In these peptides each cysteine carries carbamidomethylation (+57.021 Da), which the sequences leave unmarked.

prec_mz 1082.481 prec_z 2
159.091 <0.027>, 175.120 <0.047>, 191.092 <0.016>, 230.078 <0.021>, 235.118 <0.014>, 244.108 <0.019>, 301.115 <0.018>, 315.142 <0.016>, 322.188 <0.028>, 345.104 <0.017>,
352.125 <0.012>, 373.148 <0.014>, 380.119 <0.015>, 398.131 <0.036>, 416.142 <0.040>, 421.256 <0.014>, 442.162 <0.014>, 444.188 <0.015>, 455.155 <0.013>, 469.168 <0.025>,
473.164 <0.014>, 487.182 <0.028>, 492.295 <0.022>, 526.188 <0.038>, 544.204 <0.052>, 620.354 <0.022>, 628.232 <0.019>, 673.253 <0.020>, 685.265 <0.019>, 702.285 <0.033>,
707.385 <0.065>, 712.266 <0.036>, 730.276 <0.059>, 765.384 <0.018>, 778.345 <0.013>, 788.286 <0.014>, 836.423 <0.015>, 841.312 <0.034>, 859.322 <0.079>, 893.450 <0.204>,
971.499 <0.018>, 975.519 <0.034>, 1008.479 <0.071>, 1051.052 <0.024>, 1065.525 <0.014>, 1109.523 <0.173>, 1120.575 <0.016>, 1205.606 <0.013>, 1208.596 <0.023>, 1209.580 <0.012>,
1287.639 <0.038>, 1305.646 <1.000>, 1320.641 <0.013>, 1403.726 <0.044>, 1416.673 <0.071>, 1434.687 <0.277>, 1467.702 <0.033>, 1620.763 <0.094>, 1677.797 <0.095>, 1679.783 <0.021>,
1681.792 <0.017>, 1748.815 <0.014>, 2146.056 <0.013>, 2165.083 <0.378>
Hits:
* ADGGDAGWEPVTDGESGAAVFR (near certain)
Monoisotopic mass: 2162.9505 Da; Share of listed intensity explained: 76%; Backbone bonds with an ion: 17 of 21; Source protein: Aminoglycoside 3'-phosphotransferase (neo2, A0ABY3ZEH4); Species: Streptomyces rimosus; Measured neutral mass: 2162.947 Da; Order taken from the database: A1-G4, G17-A18
Annotated peaks: 175.120 -> y(1), 322.188 -> y(2), 421.256 -> y(3), 492.295 -> y(4), 620.354 -> y(6), 707.385 -> y(7), 836.423 -> y(8), 893.450 -> y(9), 1008.479 -> y(10), 1109.523 -> y(11), 1208.596 -> y(12), 1305.646 -> y(13), 1434.687 -> y(14), 1620.763 -> y(15), 1677.797 -> y(16), 1748.815 -> y(17), 301.115 -> b(4), 416.142 -> b(5), 487.182 -> b(6), 544.204 -> b(7), 730.276 -> b(8), 859.322 -> b(9), 1287.639 -> y(13)-H2O, 1416.673 -> y(14)-H2O, 398.131 -> b(5)-H2O, 469.168 -> b(6)-H2O, 526.188 -> b(7)-H2O, 712.266 -> b(8)-H2O, 841.312 -> b(9)-H2O, 702.285 -> a(8), 230.078 -> int(DGG), 244.108 -> int(GW), 345.104 -> int(DGGD), 444.188 -> int(AGWE), 159.091 -> imm(W)

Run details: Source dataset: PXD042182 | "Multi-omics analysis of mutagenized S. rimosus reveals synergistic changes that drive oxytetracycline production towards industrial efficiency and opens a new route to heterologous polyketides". The sample material stems from Streptomyces rimosus subsp. rimosus. Proteolysis was carried out with trypsin. Spectrometer: Q Exactive HF. Note that fragments of known charge are reported as if singly charged.